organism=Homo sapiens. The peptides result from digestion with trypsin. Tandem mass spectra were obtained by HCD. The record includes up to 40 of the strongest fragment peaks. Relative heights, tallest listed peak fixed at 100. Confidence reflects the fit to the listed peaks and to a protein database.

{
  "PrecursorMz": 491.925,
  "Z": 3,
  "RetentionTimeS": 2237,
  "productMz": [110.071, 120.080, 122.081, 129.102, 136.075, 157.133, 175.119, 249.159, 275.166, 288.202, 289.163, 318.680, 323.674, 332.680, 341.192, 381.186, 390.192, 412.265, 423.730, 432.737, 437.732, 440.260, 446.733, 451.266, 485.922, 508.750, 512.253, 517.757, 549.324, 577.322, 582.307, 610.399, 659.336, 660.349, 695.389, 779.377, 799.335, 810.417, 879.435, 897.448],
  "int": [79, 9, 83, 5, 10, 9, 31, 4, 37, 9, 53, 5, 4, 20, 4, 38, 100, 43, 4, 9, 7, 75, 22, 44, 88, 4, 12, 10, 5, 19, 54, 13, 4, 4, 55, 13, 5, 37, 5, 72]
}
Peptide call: RPSVHSDLMYIR (near certain, 99%)
Monoisotopic mass: 1472.7558 Da
Matched intensity: 83%
Bond coverage: 10 of 11
Taxon: Homo sapiens
Neutral mass: 1472.753 Da
Order not fixed by the main ion series: P2-S3
Peak identities:
* 390.19 = b7^2+
* 485.92 = precursor-H2O^3+
* 110.07 = imm(H)
* 440.26 = b4
* 897.45 = y7
* 695.39 = y5
* 582.31 = y4
* 289.16 = b5^2+
* 451.27 = y3
* 412.27 = a4
* 381.19 = b7-H2O^2+
* 810.42 = y6
* 175.12 = y1
* 446.73 = b8^2+
* 332.68 = b6^2+
* 577.32 = b5
* 779.38 = b7
* 512.25 = b9^2+
* 136.08 = imm(Y)
* 517.76 = y8^2+
* 288.20 = y2
* 437.73 = b8-H2O^2+
* 549.32 = a5
* 879.44 = y7-H2O
* 341.19 = b3
* 508.75 = y8-H2O^2+
* 659.34 = y11^2+
* 323.67 = b6-H2O^2+